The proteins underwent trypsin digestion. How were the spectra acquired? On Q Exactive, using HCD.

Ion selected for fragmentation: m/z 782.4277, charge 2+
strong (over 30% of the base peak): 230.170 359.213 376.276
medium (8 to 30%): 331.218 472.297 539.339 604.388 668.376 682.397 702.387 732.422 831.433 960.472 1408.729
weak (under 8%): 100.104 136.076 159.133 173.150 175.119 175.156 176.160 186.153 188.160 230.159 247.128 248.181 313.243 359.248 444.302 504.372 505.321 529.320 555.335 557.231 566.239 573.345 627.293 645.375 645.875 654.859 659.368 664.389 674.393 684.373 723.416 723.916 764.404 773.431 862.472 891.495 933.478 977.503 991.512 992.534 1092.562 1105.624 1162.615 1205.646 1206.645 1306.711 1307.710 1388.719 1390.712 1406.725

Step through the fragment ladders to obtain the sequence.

The precursor's neutral mass is 1562.841 Da, given m/z 782.4277 and charge 2+.

y series | from C-terminus | start H2O + H+ (19.018):
y1 376.276: +357.258 = K(+229.16)
y? 604.388: +228.112 = a gap, perhaps D + L/I, or E + V, or M + P
y? 862.472: +258.084 = maybe E + E
y? 991.512: +129.040 = E
y? 1092.562: +101.050 = T
y? 1205.646: +113.084 = L/I
Mass difference, last y ion to MH+: 358.20 = E with the terminal +229.16

b series, read from the N-terminus, beginning at a proton (1.007):
b1 359.213: +358.206 = E with the terminal +229.16
b2 472.297: +113.084 = L/I
b3 573.345: +101.048 = T
b4 702.387: +129.042 = E
b5 831.433: +129.046 = E
b6 960.472: +129.039 = E
End of the b ladder to MH+ - H2O: 585.37 = an open gap

Sequence with mass gaps: [TMT6plex]-ELTEEE<gap 228.112>K[TMT6plex]. L stands for leucine or isoleucine, which have the same mass.

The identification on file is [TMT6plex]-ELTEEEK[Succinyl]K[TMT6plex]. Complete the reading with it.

K[Succinyl] accounts for the 228.112 gap (calc. 228.111).
Peptide mass: 1562.845 Da (calculated).

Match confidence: good
Labelled peaks: 230.170 [tag ion]; 376.276 [y1]; 359.213 [b1]; 331.218 [a1]; 472.297 [b2]; 831.433 [b5]; 604.388 [y2]; 702.387 [b4]; 960.472 [b6]; 444.302 [a2]; 573.345 [b3]; 862.472 [y4]; 1092.562 [y6]; 674.393 [a4]; 991.512 [y5]; 1205.646 [y7]; 684.373 [b4-H2O]; 555.335 [b3-H2O]; 773.431 [precursor-H2O²⁺]; 359.248 [y1-NH3]